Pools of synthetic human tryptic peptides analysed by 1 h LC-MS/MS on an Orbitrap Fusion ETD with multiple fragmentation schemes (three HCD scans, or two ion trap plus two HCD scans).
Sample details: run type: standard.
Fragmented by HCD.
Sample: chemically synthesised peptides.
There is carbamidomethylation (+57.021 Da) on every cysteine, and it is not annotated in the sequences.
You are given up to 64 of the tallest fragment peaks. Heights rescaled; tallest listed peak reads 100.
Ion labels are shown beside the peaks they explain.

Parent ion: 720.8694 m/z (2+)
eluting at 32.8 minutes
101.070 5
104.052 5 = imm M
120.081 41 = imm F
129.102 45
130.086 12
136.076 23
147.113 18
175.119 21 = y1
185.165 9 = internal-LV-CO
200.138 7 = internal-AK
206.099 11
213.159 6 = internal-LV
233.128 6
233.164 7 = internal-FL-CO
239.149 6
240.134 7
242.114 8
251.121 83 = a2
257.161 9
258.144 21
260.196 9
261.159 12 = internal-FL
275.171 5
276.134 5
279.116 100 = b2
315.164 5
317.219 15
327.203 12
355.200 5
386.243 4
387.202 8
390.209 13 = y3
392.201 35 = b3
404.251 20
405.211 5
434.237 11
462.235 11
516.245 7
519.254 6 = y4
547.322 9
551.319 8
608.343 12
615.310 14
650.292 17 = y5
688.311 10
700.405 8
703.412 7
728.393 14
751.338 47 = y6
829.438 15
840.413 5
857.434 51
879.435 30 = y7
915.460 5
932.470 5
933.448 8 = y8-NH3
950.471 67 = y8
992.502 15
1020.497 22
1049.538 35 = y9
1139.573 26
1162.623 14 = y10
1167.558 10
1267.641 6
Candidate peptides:
1) MFLVAKTMETNR - 99%
Monoisotopic mass: 1439.7265 Da | Share of listed intensity explained: 51% | Bond coverage: 9 of 11 | Observed mass: 1439.724 Da